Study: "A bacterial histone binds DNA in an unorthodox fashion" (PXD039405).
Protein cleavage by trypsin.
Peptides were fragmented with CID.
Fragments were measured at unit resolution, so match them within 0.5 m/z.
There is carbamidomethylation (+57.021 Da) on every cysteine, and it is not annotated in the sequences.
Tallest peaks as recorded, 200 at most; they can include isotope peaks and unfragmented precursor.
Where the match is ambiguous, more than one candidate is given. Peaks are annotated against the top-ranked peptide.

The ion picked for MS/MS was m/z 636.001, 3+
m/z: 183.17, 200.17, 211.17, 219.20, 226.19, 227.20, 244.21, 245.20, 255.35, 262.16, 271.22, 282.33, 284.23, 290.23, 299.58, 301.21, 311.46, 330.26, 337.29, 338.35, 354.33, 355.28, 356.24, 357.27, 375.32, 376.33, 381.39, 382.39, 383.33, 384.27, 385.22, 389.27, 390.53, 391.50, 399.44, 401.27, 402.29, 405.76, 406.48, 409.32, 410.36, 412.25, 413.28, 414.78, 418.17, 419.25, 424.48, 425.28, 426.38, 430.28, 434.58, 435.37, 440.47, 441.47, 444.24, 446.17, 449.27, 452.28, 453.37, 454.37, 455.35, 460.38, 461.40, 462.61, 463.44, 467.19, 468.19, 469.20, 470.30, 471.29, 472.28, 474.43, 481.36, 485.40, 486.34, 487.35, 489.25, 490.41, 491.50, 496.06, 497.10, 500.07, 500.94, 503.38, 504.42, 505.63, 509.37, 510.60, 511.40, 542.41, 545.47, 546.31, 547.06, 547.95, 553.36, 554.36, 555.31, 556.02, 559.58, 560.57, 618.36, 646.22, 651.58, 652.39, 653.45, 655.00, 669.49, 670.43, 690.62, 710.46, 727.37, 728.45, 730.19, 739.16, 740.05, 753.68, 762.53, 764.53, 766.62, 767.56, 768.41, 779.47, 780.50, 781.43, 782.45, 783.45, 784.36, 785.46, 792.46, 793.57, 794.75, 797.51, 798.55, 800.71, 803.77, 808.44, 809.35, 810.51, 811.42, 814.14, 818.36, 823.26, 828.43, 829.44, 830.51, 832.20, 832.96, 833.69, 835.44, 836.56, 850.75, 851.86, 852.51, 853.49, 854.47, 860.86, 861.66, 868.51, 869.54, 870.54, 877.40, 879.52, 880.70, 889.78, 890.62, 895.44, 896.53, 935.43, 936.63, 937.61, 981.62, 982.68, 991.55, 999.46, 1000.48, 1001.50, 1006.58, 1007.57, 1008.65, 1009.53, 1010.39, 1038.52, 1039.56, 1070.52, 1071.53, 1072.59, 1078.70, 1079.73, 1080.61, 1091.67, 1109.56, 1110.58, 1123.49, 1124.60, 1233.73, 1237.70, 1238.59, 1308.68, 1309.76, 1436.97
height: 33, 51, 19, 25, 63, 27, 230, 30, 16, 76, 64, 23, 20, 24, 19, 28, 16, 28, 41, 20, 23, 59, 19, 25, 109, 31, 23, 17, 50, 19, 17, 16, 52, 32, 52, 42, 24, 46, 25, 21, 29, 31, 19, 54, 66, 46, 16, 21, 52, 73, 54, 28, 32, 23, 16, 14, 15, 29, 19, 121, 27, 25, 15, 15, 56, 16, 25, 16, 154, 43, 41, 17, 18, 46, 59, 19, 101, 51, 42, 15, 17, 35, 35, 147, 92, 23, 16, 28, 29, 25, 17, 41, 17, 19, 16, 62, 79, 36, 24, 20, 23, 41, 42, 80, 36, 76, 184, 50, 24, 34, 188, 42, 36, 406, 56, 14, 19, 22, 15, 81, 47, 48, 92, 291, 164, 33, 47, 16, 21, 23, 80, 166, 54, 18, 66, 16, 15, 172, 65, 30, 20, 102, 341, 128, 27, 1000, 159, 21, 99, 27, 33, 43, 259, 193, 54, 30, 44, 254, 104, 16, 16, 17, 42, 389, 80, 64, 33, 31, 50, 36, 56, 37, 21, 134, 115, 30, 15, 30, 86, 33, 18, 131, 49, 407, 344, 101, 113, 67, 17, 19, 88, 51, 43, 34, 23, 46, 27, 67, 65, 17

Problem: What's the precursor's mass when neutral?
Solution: The calculation (m/z − 1.00728) × 3 returns 1904.981 Da.

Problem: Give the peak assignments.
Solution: 244.21 y2; 470.30 y4; 669.49 y6; 797.51 y7; 868.51 y8; 981.62 y9; 1078.70 y10; 739.16 y14++; 889.78 y17++; 301.21 b3; 430.28 b4; 727.37 b7; 828.43 b8; 1038.52 b10; 1109.56 b11; 1237.70 b12; 767.56 b15++; 832.20 b16++; 452.28 y4-H2O; 779.47 y7-H2O; 780.50 y7-NH3; 412.25 b4-H2O; 454.37 b9-H2O++; 471.29 y4 isotope; 670.43 y6 isotope; 728.45 b7 isotope; 798.55 y7 isotope; 829.44 b8 isotope; 869.54 y8 isotope; 982.68 y9 isotope; 1039.56 b10 isotope; 1079.73 y10 isotope; 1110.58 b11 isotope; 1238.59 b12 isotope

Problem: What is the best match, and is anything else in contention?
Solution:
1. KGDEPAETPLAQAKPEPK (prob. 99%)